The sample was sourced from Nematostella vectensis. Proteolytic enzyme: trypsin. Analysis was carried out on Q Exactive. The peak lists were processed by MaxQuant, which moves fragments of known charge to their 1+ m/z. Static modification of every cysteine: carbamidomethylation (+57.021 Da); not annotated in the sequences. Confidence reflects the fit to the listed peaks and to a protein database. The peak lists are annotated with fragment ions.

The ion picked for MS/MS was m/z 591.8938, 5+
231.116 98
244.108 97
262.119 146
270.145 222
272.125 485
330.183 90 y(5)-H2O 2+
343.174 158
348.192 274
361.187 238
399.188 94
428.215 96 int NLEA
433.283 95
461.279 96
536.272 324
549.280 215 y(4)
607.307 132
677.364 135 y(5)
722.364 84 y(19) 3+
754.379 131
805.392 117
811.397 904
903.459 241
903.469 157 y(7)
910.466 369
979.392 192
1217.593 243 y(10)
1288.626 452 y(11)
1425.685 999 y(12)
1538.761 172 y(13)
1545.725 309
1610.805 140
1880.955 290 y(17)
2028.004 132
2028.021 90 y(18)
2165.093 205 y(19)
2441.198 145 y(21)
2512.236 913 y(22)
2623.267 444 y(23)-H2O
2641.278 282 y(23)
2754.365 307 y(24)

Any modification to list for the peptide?
None.

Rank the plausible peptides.
SNLEAFEHFGTLAIHAGQEPEKWTSR
Reliability: high, 99%
Next best: none close

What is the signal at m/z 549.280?
The ion at m/z 549.280 is y(4), corresponding to the last 4 residues (WTSR), charge 1+.

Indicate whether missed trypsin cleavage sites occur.
1, after K22.